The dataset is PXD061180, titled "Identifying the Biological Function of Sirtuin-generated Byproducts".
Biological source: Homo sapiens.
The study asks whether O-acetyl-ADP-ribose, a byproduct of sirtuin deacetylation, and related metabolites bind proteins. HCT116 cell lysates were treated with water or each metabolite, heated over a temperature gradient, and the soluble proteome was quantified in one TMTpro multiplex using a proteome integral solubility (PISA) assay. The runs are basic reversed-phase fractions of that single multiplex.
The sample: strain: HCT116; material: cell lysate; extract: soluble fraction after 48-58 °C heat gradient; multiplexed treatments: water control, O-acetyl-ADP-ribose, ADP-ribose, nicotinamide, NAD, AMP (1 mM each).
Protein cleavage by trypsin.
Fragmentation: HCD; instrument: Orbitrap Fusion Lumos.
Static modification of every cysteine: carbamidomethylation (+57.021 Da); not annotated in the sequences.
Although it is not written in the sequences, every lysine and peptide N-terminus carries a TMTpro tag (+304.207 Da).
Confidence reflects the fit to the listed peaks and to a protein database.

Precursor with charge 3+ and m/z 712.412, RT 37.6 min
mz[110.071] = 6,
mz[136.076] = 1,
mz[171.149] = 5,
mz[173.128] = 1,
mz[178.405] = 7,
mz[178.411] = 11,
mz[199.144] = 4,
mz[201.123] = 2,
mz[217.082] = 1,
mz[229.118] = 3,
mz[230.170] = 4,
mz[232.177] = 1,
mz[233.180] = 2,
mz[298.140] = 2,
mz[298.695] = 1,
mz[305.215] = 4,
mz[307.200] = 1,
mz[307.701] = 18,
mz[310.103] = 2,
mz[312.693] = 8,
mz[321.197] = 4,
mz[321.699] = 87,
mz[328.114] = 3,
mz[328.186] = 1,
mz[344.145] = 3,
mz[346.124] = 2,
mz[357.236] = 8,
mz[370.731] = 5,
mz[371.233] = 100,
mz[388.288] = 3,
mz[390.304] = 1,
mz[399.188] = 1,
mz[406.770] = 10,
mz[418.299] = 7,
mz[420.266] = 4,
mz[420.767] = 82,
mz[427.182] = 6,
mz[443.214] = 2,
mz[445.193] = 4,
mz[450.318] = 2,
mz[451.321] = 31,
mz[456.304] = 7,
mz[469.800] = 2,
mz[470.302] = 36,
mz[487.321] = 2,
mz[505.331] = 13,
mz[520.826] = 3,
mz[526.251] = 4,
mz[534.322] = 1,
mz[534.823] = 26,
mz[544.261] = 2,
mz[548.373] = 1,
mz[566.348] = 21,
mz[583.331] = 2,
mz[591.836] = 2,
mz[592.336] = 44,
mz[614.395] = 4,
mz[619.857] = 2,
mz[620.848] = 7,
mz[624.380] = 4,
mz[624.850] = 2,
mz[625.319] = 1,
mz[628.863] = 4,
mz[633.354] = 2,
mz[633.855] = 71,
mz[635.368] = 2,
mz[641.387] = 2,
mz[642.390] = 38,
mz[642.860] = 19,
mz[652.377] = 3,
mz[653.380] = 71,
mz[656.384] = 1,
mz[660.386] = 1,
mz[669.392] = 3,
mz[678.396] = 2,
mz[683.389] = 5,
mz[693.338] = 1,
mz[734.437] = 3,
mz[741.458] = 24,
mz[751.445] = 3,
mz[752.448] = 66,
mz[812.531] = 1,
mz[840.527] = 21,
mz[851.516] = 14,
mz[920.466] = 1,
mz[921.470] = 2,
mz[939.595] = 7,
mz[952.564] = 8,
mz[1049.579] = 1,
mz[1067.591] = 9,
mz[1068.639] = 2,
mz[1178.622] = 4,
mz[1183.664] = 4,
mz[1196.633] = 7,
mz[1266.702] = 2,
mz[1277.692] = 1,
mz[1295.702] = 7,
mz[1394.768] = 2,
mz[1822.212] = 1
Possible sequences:
* ISHVVVEDTVVSDK (99%)
Molecular formula: C82[13C]14H161N19[15N]4O30; Bond coverage: 13 of 13; Organism: Homo sapiens; Observed mass: 2134.214 Da; Stretches of unproven order: none
Assignments: b4^2 371.233, b3^2 321.699, b5^2 420.767, y3 653.380, b9-H2O^2 633.855, y4 752.448, b8^2 592.336, b3 642.390, b6^2 470.302, y1 451.321, b7^2 534.823, b4 741.458, b5 840.527, y2 566.348, b9^2 642.860, y5 851.516, b2 505.331, y7 1067.591, y6 952.564, b3-H2O^2 312.693, y8 1196.633, b1 418.299, b6 939.595, y9 1295.702, imm H 110.071, int. VV-CO 171.149, b10-H2O^2 683.389, intact tag 305.215, int. VEDT 445.193, a3 614.395, int. VV 199.144, y8-H2O 1178.622, b3-H2O 624.380, b8 1183.664, int. EDT-H2O 328.114, int. VE 229.118, y4-H2O 734.437, int. VED 344.145, y3-H2O 635.368, y10 1394.768, int. TV 201.123, int. EDT 346.124, int. VVED 443.214, b2-H2O 487.321, b9-H2O 1266.702, b8-H2O^2 583.331, b7 1068.639, y7-H2O 1049.579, int. DT 217.082, int. TV-CO 173.128, int. VVE 328.186, y9-H2O 1277.692, a1 390.304, a5 812.531